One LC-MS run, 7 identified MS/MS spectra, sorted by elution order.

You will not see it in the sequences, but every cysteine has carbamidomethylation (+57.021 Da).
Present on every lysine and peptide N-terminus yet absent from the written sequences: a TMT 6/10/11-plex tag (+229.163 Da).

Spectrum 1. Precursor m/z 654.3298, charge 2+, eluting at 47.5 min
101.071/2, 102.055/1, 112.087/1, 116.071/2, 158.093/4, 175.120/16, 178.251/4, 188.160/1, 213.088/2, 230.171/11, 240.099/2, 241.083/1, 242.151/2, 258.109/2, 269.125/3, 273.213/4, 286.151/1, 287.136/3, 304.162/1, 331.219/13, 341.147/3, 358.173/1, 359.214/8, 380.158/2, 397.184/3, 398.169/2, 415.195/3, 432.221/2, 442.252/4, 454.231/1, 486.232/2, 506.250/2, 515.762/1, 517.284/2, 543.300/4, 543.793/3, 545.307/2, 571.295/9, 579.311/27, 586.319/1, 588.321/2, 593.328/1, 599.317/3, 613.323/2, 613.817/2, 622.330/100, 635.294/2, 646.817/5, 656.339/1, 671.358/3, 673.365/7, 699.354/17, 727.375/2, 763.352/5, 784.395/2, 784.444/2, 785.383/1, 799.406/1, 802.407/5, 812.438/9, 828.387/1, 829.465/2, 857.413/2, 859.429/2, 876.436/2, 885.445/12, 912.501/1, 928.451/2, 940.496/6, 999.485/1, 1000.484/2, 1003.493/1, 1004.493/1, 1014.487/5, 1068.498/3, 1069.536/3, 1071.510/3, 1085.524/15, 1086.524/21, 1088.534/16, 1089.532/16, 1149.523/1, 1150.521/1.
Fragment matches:
* 175.120 = y1
* 304.162 = y2
* 432.221 = y3
* 545.307 = y4
* 673.365 = y5
* 802.407 = y6
* 359.214 = b1
* 506.250 = b2
* 635.294 = b3
* 763.352 = b4
* 876.436 = b5
* 1004.493 = b6
* 158.093 = y1-NH3
* 286.151 = y2-H2O
* 287.136 = y2-NH3
* 415.195 = y3-NH3
* 656.339 = y5-NH3
* 784.395 = y6-H2O
* 785.383 = y6-NH3
* 885.445 = y7-CH4SO
* 442.252 = b2-CH4SO
* 571.295 = b3-CH4SO
* 699.354 = b4-CH4SO
* 812.438 = b5-CH4SO
* 940.496 = b6-CH4SO
* 1069.536 = b7-CH4SO
* 331.219 = a1
* 622.330 = parent-CH4SO²⁺
* 101.071 = imm. Q
* 102.055 = imm. E
* 112.087 = imm. R-NH3
* 230.171 = whole tag
Candidate sequences:
* EM(+15.99)EQLQER - 99%
Modified residues: oxidation on M2 | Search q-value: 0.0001 | Protein match: Chromosome partition protein Smc (smc, Q24U48)

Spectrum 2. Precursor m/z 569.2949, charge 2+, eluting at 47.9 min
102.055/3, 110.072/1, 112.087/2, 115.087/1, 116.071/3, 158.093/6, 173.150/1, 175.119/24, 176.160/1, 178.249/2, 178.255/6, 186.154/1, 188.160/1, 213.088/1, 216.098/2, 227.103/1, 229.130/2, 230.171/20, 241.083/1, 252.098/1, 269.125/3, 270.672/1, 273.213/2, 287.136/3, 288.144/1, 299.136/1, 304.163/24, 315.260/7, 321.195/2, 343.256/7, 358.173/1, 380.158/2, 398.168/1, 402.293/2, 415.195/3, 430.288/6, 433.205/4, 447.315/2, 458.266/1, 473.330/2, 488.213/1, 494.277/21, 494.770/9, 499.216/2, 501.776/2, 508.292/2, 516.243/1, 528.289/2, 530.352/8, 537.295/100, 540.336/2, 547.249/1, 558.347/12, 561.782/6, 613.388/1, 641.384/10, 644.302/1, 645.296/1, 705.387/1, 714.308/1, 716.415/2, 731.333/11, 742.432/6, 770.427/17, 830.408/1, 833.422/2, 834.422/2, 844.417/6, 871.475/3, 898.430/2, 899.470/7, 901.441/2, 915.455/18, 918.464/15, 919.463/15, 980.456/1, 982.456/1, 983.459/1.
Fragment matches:
* 175.119 = y1
* 304.163 = y2
* 433.205 = y3
* 398.168 = y6²⁺
* 343.256 = b1
* 430.288 = b2
* 558.347 = b3
* 705.387 = b4
* 834.422 = b5
* 158.093 = y1-NH3
* 287.136 = y2-NH3
* 415.195 = y3-H2O
* 516.243 = y4-CH4SO
* 644.302 = y5-CH4SO
* 731.333 = y6-CH4SO
* 540.336 = b3-H2O
* 641.384 = b4-CH4SO
* 770.427 = b5-CH4SO
* 899.470 = b6-CH4SO
* 315.260 = a1
* 402.293 = a2
* 530.352 = a3
* 537.295 = parent-CH4SO²⁺
* 102.055 = imm. E
* 112.087 = imm. R-NH3
* 230.171 = whole tag
Candidate sequences:
* LSQM(+15.99)EER - 99%
Modified residues: oxidation on M4 | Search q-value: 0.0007 | Protein match: Flagellar hook-associated protein 2 (Dhaf_4166, B8FTT2)

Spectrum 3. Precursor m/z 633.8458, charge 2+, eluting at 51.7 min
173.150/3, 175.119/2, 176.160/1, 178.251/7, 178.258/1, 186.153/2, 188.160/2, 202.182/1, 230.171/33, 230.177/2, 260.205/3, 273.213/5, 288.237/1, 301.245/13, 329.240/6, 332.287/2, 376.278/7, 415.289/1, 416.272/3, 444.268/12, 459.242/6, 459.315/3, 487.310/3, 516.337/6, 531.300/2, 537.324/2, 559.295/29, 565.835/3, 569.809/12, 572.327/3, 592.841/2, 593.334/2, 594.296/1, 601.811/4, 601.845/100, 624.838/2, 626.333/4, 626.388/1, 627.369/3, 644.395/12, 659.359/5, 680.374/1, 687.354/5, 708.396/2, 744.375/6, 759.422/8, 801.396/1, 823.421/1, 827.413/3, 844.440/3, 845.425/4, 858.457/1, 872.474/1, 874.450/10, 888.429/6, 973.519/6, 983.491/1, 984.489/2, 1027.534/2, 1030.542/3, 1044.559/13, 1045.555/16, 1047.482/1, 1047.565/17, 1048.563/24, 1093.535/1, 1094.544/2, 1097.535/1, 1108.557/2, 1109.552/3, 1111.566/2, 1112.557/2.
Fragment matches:
* 376.278 = y1
* 708.396 = y4
* 823.421 = y5
* 329.240 = b1
* 444.268 = b2
* 559.295 = b3
* 687.354 = b4
* 744.375 = b5
* 459.315 = y2-CH4SO
* 516.337 = y3-CH4SO
* 644.395 = y4-CH4SO
* 759.422 = y5-CH4SO
* 874.450 = y6-CH4SO
* 827.413 = b6-CH4SO
* 301.245 = a1
* 416.272 = a2
* 531.300 = a3
* 659.359 = a4
* 601.845 = parent-CH4SO²⁺
* 624.838 = parent-H2O²⁺
* 230.171 = whole tag
Candidate sequences:
* VDDQGM(+15.99)K - 99%
Modified residues: oxidation on M6 | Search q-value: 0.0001 | Protein match: Substrate-binding region of ABC-type glycine betaine transport system (Dhaf_2802, B8FXA7)

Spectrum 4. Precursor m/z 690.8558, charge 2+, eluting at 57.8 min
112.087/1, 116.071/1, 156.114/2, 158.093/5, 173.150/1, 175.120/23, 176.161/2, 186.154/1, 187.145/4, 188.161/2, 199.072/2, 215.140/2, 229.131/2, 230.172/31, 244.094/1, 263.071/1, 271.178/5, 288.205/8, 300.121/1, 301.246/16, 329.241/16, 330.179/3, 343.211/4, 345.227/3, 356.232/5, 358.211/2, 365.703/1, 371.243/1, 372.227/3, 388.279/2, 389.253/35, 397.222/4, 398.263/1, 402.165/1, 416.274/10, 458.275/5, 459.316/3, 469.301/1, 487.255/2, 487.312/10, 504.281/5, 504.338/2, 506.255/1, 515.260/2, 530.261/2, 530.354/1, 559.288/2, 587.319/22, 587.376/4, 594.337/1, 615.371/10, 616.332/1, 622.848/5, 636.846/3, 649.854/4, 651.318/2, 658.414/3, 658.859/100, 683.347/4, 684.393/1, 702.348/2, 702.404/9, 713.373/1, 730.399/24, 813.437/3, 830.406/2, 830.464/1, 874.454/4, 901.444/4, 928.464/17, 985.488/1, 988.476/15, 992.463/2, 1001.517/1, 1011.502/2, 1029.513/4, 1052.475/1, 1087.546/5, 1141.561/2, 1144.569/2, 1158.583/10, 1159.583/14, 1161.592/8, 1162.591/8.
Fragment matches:
* 175.120 = y1
* 288.205 = y2
* 389.253 = y3
* 504.281 = y4
* 651.318 = y5
* 1052.475 = y9
* 329.241 = b1
* 416.274 = b2
* 487.312 = b3
* 615.371 = b4
* 730.399 = b5
* 992.463 = b7
* 158.093 = y1-NH3
* 271.178 = y2-NH3
* 371.243 = y3-H2O
* 372.227 = y3-NH3
* 487.255 = y4-NH3
* 587.319 = y5-CH4SO
* 702.348 = y6-CH4SO
* 830.406 = y7-CH4SO
* 901.444 = y8-CH4SO
* 988.476 = y9-CH4SO
* 398.263 = b2-H2O
* 469.301 = b3-H2O
* 713.373 = b5-NH3
* 813.437 = b6-CH4SO
* 928.464 = b7-CH4SO
* 1029.513 = b8-CH4SO
* 301.246 = a1
* 388.279 = a2
* 459.316 = a3
* 587.376 = a4
* 702.404 = a5
* 658.859 = parent-CH4SO²⁺
* 402.165 = internal SAQD
* 112.087 = imm. R-NH3
* 230.172 = whole tag
Candidate sequences:
* VSAQDM(+15.99)DTLR - 99%
Modified residues: oxidation on M6 | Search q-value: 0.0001 | Protein match: Alanine--tRNA ligase (alaS, Q24UT2)

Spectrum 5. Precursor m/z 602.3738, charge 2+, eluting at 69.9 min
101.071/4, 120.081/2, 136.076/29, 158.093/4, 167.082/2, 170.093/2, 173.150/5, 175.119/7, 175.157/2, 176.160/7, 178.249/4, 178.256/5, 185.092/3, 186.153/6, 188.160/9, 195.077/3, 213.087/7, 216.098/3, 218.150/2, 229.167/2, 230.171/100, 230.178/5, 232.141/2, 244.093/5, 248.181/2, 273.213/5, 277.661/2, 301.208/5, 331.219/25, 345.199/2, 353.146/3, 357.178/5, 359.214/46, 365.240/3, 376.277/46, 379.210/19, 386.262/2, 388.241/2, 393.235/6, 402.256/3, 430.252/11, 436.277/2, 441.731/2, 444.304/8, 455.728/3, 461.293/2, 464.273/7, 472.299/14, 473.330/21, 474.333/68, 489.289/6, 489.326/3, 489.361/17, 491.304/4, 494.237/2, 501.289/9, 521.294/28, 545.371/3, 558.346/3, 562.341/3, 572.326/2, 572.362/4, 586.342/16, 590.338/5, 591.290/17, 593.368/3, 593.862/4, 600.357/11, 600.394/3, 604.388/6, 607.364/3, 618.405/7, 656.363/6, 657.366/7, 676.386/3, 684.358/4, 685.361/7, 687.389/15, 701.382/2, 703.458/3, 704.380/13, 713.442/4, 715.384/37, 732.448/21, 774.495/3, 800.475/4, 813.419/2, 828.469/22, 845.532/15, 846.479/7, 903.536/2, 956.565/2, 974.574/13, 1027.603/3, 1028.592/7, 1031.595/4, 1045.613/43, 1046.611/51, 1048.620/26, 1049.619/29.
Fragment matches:
* 376.277 = y1
* 491.304 = y2
* 604.388 = y3
* 703.458 = y4
* 774.495 = y5
* 903.536 = y6
* 301.208 = b1
* 430.252 = b2
* 501.289 = b3
* 600.357 = b4
* 713.442 = b5
* 828.469 = b6
* 273.213 = a1
* 402.256 = a2
* 572.362 = a4
* 800.475 = a6
* 593.368 = parent-H2O²⁺
* 593.862 = parent-NH3²⁺
* 230.171 = whole tag
Candidate sequences:
* AEAVIDK - 90%
Modified residues: only the fixed ones | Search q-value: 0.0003 | Protein match: Fumarylacetoacetate (FAA) hydrolase (Dhaf_1979, B8FRA4)

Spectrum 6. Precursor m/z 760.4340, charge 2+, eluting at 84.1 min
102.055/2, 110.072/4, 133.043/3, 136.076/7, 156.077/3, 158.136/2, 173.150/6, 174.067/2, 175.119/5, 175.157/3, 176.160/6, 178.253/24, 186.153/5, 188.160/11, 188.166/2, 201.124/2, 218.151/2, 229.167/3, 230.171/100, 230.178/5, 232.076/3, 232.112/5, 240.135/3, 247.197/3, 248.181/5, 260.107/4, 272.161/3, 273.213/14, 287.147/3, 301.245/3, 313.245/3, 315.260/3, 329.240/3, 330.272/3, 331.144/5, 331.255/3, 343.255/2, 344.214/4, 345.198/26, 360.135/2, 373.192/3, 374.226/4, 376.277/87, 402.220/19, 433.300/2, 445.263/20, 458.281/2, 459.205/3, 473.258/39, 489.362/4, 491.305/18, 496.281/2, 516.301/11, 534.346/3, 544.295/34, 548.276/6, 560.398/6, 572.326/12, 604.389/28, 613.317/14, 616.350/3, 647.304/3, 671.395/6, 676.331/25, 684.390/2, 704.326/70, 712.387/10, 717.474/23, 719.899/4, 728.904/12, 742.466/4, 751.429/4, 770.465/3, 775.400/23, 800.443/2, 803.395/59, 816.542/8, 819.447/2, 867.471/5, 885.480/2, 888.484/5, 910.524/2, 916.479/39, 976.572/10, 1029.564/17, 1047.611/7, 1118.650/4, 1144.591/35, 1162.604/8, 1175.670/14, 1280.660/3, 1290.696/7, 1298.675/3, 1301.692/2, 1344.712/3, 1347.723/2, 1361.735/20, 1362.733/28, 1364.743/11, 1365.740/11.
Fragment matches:
* 376.277 = y1
* 491.305 = y2
* 604.389 = y3
* 717.474 = y4
* 816.542 = y5
* 976.572 = y6
* 1047.611 = y7
* 1118.650 = y8
* 1175.670 = y9
* 345.198 = b1
* 402.220 = b2
* 473.258 = b3
* 544.295 = b4
* 704.326 = b5
* 803.395 = b6
* 916.479 = b7
* 1029.564 = b8
* 1144.591 = b9
* 374.226 = a2
* 445.263 = a3
* 516.301 = a4
* 676.331 = a5
* 775.400 = a6
* 888.484 = a7
* 751.429 = parent-H2O²⁺
* 232.076 = internal AC
* 232.112 = internal CV-CO
* 260.107 = internal CV
* 331.144 = internal ACV
* 360.135 = internal GAAC
* 373.192 = internal CVI
* 133.043 = imm. C(cam)
* 230.171 = whole tag
Candidate sequences:
* DGAACVILDK - 99%
Modified residues: only the fixed ones | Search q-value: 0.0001 | Protein match: UDP-N-acetylglucosamine--N-acetylmuramyl-(pentapeptide) pyrophosphoryl-undecaprenol N-acetylglucosamine transferase (murG, B8FT56)

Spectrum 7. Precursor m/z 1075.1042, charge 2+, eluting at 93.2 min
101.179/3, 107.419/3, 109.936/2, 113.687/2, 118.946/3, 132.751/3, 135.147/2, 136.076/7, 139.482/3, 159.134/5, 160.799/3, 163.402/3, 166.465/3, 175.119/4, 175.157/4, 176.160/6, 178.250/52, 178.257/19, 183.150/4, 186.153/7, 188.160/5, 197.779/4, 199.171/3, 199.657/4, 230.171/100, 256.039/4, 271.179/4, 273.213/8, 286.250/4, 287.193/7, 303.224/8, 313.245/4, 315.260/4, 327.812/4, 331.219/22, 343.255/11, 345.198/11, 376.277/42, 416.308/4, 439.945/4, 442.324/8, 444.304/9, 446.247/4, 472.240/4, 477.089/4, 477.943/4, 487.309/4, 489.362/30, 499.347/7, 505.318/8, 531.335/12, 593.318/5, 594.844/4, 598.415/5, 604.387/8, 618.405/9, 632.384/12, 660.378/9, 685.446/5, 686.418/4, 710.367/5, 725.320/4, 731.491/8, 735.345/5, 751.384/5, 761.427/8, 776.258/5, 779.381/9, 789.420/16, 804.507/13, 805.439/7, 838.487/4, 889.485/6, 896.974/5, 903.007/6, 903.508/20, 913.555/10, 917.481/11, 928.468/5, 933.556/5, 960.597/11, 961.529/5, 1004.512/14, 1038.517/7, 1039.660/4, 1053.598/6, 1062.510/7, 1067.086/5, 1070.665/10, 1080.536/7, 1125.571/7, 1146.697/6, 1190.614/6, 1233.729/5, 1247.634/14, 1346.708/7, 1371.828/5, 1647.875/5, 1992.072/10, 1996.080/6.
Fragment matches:
* 376.277 = y1
* 505.318 = y2
* 618.405 = y3
* 731.491 = y4
* 1070.665 = y7
* 903.007 = y14²⁺
* 345.198 = b1
* 446.247 = b2
* 593.318 = b3
* 779.381 = b5
* 487.309 = y2-H2O
* 1062.510 = b8-NH3
* 751.384 = a5
* 230.171 = whole tag
Candidate sequences:
* DTFGESGRPLELLEK - 90%
Modified residues: only the fixed ones | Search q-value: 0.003 | Protein match: Transketolase central region (Dhaf_4744, B8FYY7)

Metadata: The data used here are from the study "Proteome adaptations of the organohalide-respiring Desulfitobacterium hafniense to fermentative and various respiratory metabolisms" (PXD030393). The sample was sourced from Desulfitobacterium hafniense DCB-2. Experimental condition: strain: DCB-2; material: cells; extract: OFF-Gel peptide fraction; fraction: 01. Proteins were cut into peptides with trypsin. Spectra were acquired by HCD fragmentation; the instrument was Orbitrap Fusion Lumos.